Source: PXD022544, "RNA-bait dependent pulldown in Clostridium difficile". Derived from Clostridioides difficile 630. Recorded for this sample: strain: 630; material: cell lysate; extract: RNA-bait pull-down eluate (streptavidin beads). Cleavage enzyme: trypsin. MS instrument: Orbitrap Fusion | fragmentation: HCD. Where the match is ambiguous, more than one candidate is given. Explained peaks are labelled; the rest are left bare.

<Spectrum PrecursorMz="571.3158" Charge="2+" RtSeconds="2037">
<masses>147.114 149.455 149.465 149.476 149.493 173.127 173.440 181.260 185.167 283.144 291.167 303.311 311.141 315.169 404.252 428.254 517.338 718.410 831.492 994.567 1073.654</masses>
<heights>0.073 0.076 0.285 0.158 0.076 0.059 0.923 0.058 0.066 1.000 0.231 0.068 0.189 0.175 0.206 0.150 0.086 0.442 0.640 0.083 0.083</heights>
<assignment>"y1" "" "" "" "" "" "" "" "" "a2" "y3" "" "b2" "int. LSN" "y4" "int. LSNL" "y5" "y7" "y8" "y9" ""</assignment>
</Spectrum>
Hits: {"FYLSNLLGSK": "99%"}
Mods: none; Elemental formula: C54H84N12O15; Calculated mass: 1140.6179 Da; Precursor error: -0.8 ppm; Matched intensity: 64%; Backbone bonds with an ion: 7 of 9; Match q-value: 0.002; Organism: Clostridioides difficile